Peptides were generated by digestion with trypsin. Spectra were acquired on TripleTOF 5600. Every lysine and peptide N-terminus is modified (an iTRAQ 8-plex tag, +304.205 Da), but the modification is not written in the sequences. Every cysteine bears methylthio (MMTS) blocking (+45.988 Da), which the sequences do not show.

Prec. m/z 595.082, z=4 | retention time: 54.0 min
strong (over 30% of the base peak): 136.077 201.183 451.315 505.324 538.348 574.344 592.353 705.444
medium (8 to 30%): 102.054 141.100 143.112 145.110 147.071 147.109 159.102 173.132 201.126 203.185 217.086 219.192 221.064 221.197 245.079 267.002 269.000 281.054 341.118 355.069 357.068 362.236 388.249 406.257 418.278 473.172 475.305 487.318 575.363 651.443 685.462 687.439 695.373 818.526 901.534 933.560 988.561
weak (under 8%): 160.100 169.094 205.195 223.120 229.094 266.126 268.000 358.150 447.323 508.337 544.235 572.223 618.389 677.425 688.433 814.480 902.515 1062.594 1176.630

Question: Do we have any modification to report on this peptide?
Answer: No, there is none to report.

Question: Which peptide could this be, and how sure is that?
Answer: TVSLLDENNVSSYLSK (prob. 99%)

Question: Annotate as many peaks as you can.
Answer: 538.35 -> y2; 451.32 -> y1; 574.34 -> b3-H2O; 136.08 -> Imm-Y; 705.44 -> b4; 592.35 -> b3; 505.32 -> b2; 818.53 -> b5; 651.44 -> y3; 406.26 -> b1; 988.56 -> y6; 687.44 -> b4-H2O; 933.56 -> b6; 102.05 -> Imm-E; 487.32 -> b2-H2O; 901.53 -> y5; 229.09 -> internal NN; 1176.63 -> b8; 1062.59 -> b7

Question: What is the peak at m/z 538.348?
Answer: At m/z 538.348 the ion is y2, which denotes the last 2 residues (SK), charge 1+.

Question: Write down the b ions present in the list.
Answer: b1, b2, b3, b4, b5, b6, b7 and b8.

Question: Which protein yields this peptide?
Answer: DNA-dependent protein kinase catalytic subunit (PRKDC, P78527), residues 3303 to 3318.